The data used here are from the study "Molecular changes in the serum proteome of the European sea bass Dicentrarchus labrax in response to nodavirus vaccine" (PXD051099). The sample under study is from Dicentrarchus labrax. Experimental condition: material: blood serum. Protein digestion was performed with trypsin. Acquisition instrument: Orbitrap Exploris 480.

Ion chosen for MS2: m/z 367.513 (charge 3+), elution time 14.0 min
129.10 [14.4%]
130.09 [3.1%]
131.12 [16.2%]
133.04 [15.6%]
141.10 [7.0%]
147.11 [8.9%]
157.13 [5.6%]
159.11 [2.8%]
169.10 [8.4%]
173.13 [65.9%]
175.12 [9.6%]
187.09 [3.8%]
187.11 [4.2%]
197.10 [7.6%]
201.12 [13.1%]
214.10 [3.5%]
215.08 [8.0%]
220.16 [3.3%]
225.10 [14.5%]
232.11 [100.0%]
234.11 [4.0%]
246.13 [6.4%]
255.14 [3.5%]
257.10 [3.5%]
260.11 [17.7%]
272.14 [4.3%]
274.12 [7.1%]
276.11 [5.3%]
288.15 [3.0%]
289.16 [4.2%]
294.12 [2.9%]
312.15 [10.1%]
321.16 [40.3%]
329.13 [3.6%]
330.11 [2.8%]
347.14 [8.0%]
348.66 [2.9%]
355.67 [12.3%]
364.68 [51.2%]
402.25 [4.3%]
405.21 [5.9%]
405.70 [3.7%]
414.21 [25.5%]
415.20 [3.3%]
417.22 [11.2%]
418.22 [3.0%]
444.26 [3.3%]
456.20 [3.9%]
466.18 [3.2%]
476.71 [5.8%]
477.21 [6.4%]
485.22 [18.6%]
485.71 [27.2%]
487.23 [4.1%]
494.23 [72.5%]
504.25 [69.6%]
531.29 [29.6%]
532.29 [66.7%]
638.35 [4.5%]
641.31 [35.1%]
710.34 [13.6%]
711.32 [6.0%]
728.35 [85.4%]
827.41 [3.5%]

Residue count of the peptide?
Peptide length = 9 residues.

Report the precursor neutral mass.
1099.517 Da = 3 × (m/z − 1.00728).

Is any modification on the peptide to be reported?
Yes. Mods: carbamidomethylation on C2.

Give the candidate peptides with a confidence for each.
- IC[Carbamidomethyl]VSHSQNR - 99%

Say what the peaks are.
immonium C(cam): 133.04
int VS-CO: 159.11
int VS-H2O: 169.10
y1: 175.12
int VS: 187.11
int SH-CO: 197.10
int SH: 225.10
int C[Carbamidomethyl]V-CO: 232.11
a2: 246.13
int C[Carbamidomethyl]V: 260.11
y2-NH3: 272.14
b2: 274.12
y2: 289.16
y5-H2O^2+: 312.15
y5^2+: 321.16
int C[Carbamidomethyl]VS-H2O: 329.13
int C[Carbamidomethyl]VS: 347.14
y6-H2O^2+: 355.67
y6^2+: 364.68
y7-H2O^2+: 405.21
y7^2+: 414.21
y3: 417.22
y8-H2O^2+: 485.22
y8-NH3^2+: 485.71
y4-NH3: 487.23
y8^2+: 494.23
y4: 504.25
y5: 641.31
y6-H2O: 710.34
y6-NH3: 711.32
y6: 728.35
y7: 827.41